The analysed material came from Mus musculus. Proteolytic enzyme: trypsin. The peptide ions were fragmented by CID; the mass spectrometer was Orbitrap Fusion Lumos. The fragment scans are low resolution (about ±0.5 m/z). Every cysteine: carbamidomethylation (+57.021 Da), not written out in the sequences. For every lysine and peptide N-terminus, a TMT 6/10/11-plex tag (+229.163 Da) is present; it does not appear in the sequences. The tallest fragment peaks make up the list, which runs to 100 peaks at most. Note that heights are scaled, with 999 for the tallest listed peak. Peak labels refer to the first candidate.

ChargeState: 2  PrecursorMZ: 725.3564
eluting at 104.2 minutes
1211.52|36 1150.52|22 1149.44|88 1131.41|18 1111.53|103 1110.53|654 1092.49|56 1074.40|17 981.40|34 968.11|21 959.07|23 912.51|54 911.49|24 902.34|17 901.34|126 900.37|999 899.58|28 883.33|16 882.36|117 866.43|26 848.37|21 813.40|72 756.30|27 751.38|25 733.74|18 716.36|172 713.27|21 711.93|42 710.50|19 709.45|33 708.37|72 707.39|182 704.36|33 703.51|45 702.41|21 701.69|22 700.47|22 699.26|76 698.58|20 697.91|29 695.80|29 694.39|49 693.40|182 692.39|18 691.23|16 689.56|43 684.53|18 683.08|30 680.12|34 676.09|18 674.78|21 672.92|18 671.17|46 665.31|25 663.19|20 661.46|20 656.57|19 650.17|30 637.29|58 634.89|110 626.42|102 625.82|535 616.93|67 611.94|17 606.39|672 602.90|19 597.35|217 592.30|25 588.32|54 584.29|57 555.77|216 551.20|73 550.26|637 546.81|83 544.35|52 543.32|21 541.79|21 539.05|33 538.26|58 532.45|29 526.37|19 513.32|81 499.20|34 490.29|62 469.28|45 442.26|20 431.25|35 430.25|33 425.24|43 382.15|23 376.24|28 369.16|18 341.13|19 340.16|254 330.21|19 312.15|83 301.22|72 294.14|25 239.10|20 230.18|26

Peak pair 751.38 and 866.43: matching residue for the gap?
Spacing 115.05 -> aspartate (D), residue mass 115.03.

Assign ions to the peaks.
239.10 y2 +GY; 340.16 y3 +T; 550.26 y5 +PI; 637.29 y6 +S; 751.38 y8 +GG; 866.43 y9 +D; 981.40 y10 +D; 1149.44 y12 +PA; 301.22 b1 +A; 469.28 b3 +PA; 584.29 b4 +D; 699.26 b5 +D; 756.30 b6 +G; 813.40 b7 +G; 900.37 b8 +S; 1110.53 b10 +PI; 1211.52 b11 +T; 848.37 y9-H2O; 882.36 b8-H2O; 1092.49 b10-H2O; 716.36 prec-H2O 2+; 551.20 y5 iso1; 883.33 b8-H2O iso1; 901.34 b8 iso1; 1111.53 b10 iso1; 1150.52 y12 iso1

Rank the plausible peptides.
APADDGGSPITGY - confident